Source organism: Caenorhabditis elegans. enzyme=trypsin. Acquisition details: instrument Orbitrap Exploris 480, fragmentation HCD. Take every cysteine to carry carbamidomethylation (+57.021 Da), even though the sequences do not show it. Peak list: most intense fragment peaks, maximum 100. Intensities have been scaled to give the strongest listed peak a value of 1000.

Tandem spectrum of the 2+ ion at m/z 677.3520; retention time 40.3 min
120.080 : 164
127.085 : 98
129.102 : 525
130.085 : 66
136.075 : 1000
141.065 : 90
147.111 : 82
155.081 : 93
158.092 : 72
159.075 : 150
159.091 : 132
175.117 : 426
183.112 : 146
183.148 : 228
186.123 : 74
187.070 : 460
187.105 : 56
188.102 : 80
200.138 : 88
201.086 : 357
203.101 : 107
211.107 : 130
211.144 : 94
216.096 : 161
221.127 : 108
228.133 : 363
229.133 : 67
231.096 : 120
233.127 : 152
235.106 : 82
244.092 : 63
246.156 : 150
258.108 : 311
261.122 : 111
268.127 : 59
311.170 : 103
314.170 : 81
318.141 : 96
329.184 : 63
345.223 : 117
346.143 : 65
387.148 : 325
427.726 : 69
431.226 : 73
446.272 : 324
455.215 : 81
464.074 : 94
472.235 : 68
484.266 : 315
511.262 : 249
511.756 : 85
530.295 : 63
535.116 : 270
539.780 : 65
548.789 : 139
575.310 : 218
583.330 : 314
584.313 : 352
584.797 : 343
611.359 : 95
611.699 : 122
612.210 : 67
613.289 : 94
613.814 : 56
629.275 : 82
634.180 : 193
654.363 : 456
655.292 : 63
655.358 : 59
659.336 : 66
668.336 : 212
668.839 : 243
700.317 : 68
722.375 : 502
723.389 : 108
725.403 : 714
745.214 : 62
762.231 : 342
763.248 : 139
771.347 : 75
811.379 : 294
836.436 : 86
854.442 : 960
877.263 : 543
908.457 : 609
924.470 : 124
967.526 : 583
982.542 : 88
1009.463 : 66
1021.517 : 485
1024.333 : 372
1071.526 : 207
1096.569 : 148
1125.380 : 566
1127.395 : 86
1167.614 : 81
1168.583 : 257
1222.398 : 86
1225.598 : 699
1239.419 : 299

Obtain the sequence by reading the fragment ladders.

The precursor is at m/z 677.3520, its charge is 2+, and its neutral mass is 1352.689 Da.

Take water plus a proton (19.018) as the start and read the y series from the C-terminus:
y1 175.117: +156.099 = R
y2 246.156: +71.039 = A
y3 345.223: +99.067 = V
y4 446.272: +101.049 = T
y5 575.310: +129.038 = E
y6 722.375: +147.065 = F
y7 908.457: +186.082 = W
y8 1071.526: +163.069 = Y
y9 1168.583: +97.057 = P
y10 1225.598: +57.015 = G
From the end of the y ladder to the whole peptide (MH+): 128.10 = K

Beginning at a proton (1.007), read the b ions from the N-terminus:
b2 186.123: +185.116 = maybe G + K; order not shown
b ion 1009.463: +823.340 = a gap, left open
Spacing between the final b ion and MH+ minus water: 326.22 = a gap, left open

The matched peptide reads KGPYWFETVAR and has a calculated mass of 1352.688 Da.

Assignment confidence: confident
Marked peaks: 136.075 Y immonium; 1225.598 y10; 908.457 y7; 722.375 y6; 175.117 y1; 584.797 y9++; 446.272 y4; 1168.583 y9; 668.839 precursor-NH3++; 575.310 y5; 668.336 precursor-H2O++; 1071.526 y8; 120.080 F immonium; 246.156 y2; 159.091 W immonium; 345.223 y3; 318.141 GPY internal; 186.123 b2; 158.092 y1-NH3; 229.133 y2-NH3; 1009.463 b8